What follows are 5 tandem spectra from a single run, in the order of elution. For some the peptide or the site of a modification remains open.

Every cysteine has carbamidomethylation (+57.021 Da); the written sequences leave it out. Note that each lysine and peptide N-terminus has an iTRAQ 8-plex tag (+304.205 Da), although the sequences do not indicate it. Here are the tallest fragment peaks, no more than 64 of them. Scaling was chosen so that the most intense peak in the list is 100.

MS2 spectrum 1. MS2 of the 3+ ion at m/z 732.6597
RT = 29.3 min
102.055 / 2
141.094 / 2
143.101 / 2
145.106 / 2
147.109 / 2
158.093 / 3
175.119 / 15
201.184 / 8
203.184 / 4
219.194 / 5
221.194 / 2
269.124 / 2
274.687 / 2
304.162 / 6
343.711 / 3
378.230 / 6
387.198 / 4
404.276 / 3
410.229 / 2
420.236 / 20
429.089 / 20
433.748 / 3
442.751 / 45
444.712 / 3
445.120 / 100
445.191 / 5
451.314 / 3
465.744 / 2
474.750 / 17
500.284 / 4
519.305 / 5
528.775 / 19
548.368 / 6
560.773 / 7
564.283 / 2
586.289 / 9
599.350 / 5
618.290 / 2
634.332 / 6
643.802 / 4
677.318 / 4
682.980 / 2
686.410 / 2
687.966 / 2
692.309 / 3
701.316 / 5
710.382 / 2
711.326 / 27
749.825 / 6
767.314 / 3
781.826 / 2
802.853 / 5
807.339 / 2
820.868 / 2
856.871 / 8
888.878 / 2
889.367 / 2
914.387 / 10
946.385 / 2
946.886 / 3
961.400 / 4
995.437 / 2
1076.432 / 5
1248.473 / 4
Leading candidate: DVDDD(-18.01)DDGDERVLM(+15.99)ER
ID confidence: 0.30
Close rivals: DVDD(-18.01)DDDGDERVLM(+15.99)ER 0.30; DVDDDD(-18.01)DGDERVLM(+15.99)ER 0.30
Protein match: ATP-binding cassette sub-family F member 1 (Abcf1, Q6MG08); Protein positions: 85-100
Assigned peaks, taking the likeliest candidate: 102.055 [imm. E]; 158.093 [y1-NH3]; 175.119 [y1]; 304.162 [y2]; 378.230 [y6-CH4SO 2+]; 387.198 [y3-CH4SO]; 410.229 [y6 2+]; 420.236 [b1]; 442.751 [y7-CH4SO 2+]; 465.744 [y7-H2O 2+]; 474.750 [y7 2+]; 500.284 [y4-CH4SO]; 519.305 [b2]; 528.775 [y9-CH4SO 2+]; 560.773 [y9 2+]; 564.283 [y4]; 586.289 [y10-CH4SO 2+]; 599.350 [y5-CH4SO]; 618.290 [y10 2+]; 634.332 [b3]; 711.326 [precursor-CH4SO 3+]; 749.825 [y13-CH4SO 2+]; 767.314 [b11 2+]; 781.826 [y13 2+]; 856.871 [y15-CH4SO 2+]; 888.878 [y15 2+]; 889.367 [y15 2+ M+1]; 961.400 [b6]; 1076.432 [b7]; 1248.473 [b9]

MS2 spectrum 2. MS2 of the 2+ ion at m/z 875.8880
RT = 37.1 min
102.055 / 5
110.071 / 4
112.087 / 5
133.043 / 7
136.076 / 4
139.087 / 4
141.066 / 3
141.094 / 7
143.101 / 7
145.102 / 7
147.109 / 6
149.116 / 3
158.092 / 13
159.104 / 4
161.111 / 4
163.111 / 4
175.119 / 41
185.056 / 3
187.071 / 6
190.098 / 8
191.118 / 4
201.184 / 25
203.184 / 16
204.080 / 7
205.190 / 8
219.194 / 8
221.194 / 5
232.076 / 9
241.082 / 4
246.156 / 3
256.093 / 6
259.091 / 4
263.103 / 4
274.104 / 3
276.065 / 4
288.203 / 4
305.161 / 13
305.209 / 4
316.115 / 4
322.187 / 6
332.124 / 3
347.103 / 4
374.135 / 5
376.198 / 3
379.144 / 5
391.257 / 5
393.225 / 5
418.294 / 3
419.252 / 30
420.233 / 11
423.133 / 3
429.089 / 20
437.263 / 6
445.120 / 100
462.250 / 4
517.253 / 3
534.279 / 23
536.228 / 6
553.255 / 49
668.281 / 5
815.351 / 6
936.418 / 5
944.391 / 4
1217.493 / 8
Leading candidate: NN(+0.98)SGEEFDCAFR
ID confidence: 0.85
Close rivals: N(+0.98)NSGEEFDCAFR 0.10
PTMs: deamidation on N2; Calculated mass: 1749.7571 Da; Precursor mass error: +2.5 ppm; Protein match: tRNA (cytosine(34)-C(5))-methyltransferase (Nsun2, D4A3S8); Protein positions: 615-626
Assigned peaks, taking the likeliest candidate: 102.055 [imm. E]; 112.087 [imm. R-NH3]; 133.043 [imm. C(cam)]; 158.092 [y1-NH3]; 175.119 [y1]; 256.093 [internal SGE-H2O]; 274.104 [internal SGE]; 305.161 [y2-NH3]; 305.209 [cleaved tag]; 316.115 [internal GEE]; 322.187 [y2]; 347.103 [internal DCA]; 376.198 [y3-NH3]; 379.144 [internal CAF]; 391.257 [a1]; 393.225 [y3]; 419.252 [b1]; 423.133 [internal FDC]; 517.253 [b2-NH3]; 534.279 [b2]; 536.228 [y4-NH3]; 553.255 [y4]; 668.281 [y5]; 815.351 [y6]; 936.418 [b6]; 944.391 [y7]; 1217.493 [y10]

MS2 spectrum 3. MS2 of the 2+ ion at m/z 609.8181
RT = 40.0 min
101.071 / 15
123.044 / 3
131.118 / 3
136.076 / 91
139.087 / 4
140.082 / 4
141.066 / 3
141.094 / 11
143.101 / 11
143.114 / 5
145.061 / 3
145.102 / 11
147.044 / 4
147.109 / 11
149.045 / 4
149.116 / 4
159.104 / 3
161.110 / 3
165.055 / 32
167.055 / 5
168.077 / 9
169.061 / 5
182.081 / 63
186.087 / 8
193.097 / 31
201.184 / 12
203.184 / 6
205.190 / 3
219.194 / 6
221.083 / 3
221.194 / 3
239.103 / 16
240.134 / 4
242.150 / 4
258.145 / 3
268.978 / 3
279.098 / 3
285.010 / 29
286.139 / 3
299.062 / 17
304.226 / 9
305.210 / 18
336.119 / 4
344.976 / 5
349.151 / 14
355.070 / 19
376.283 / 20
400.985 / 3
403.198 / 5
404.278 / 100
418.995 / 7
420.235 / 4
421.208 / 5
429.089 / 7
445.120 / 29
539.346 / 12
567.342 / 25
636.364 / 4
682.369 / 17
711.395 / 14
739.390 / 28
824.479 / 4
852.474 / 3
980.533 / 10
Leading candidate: VYN(+0.98)GLQGY
ID confidence: 0.99
PTMs: deamidation on N3; Calculated mass: 1217.6235 Da; Precursor mass error: -1.5 ppm; Protein match: DnaJ homolog subfamily B member 11 (Dnajb11, Q6TUG0); Protein positions: 351-358
Assigned peaks: 101.071 [imm. Q]; 136.076 [imm. Y]; 182.081 [y1]; 186.087 [internal QG]; 239.103 [y2]; 242.150 [internal LQ]; 279.098 [internal YN(+0.98)]; 286.139 [internal N(+0.98)GL]; 305.210 [cleaved tag]; 336.119 [internal YN(+0.98)G]; 349.151 [y3-H2O]; 376.283 [a1]; 404.278 [b1]; 539.346 [a2]; 567.342 [b2]; 682.369 [b3]; 711.395 [a4]; 739.390 [b4]; 824.479 [a5]; 852.474 [b5]; 980.533 [b6]

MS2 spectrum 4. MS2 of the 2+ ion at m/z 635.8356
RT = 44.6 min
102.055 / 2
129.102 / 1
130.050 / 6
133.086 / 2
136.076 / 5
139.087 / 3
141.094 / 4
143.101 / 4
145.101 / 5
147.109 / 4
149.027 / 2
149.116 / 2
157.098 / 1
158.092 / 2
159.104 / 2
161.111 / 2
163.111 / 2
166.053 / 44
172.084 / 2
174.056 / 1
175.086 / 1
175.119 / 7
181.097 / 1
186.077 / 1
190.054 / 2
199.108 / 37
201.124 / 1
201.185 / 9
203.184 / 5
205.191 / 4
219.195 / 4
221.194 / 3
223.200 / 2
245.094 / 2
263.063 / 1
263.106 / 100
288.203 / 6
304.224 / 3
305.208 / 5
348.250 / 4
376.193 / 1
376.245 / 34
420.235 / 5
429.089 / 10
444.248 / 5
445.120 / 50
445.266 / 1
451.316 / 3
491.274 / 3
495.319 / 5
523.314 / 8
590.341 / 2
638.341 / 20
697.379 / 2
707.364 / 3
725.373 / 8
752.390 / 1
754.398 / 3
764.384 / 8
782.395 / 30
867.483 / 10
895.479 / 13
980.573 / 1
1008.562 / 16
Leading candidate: AFDSGIIPM(+15.99)
ID confidence: 0.98
PTMs: oxidation on M9; Calculated mass: 1269.6582 Da; Precursor mass error: -1.2 ppm; Protein match: ATP-citrate synthase (Acly, P16638); Protein positions: 948-956; Cleavage: one end was not made by the enzyme
Assigned peaks: 102.055 [y1-CH4SO]; 166.053 [y1]; 199.108 [y2-CH4SO]; 245.094 [y2-H2O]; 263.106 [y2]; 305.208 [cleaved tag]; 348.250 [a1]; 376.193 [y3]; 376.245 [b1]; 495.319 [a2]; 523.314 [b2]; 638.341 [b3]; 697.379 [a4]; 707.364 [b4-H2O]; 725.373 [b4]; 754.398 [a5]; 764.384 [b5-H2O]; 782.395 [b5]; 867.483 [a6]; 895.479 [b6]; 980.573 [a7]; 1008.562 [b7]

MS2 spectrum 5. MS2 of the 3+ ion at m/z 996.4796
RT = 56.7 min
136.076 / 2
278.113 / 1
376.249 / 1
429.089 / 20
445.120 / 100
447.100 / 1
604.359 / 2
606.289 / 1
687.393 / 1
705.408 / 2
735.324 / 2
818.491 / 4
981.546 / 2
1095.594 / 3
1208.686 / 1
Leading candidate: ALDTLYNIISNDEEEEVEENSTR
ID confidence: 0.90
PTMs: only the fixed ones; Calculated mass: 2986.4198 Da; Precursor mass error: -0.9 ppm; Protein match: General vesicular transport factor p115 (Uso1, P41542); Protein positions: 82-104; Cleavage: one end was not made by the enzyme
Assigned peaks: 136.076 [imm. Y]; 376.249 [b1]; 604.359 [b3]; 606.289 [y5]; 687.393 [b4-H2O]; 705.408 [b4]; 735.324 [y6]; 818.491 [b5]; 981.546 [b6]; 1095.594 [b7]; 1208.686 [b8]

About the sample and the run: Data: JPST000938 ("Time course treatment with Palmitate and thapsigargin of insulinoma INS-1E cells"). Species of origin: Rattus rattus. The sample: material: INS-1E insulinoma cells; strain: INS-1E. Enzymatic digestion was performed using trypsin. These are HCD spectra acquired on LTQ Orbitrap Velos.